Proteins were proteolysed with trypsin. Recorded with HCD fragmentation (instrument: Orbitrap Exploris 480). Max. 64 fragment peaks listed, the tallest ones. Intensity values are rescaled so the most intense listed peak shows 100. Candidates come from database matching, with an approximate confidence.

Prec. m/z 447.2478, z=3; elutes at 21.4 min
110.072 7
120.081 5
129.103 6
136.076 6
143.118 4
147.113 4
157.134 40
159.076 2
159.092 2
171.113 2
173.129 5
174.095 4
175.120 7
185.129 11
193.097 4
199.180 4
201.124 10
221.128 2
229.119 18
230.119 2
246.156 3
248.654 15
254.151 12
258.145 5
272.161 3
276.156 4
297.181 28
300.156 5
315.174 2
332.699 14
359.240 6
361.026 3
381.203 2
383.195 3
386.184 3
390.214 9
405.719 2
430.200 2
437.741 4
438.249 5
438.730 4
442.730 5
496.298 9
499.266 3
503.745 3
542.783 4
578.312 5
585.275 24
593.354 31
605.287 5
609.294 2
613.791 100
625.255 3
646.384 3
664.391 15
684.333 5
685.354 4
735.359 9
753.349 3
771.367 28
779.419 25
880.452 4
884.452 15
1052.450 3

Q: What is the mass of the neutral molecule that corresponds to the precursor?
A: From (m/z − 1.00728) × 3 we get 1338.722 Da.

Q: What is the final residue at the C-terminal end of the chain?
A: Lysine (K)

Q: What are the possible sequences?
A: AIASLISVHGDEK
Conf.: near certain, 99%

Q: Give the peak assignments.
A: 110.072 H immonium, 129.103 y1-H2O, 147.113 y1, 157.134 a2, 185.129 b2, 254.151 int IAS-H2O, 258.145 y2-H2O, 272.161 int IAS, 276.156 y2, 386.184 y7(2+), 430.200 y4-H2O, 442.730 y8(2+), 499.266 y9(2+), 542.783 y10(2+), 578.312 y11(2+), 684.333 y6, 753.349 y7-H2O, 771.367 y7, 884.452 y8

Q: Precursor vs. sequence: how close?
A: Calculation gives m/z 447.2454, hence an error of +5.4 ppm.

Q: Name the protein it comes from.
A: Proline--tRNA ligase (proS, Q6LZD3, Methanococcus maripaludis), residues 256 to 268.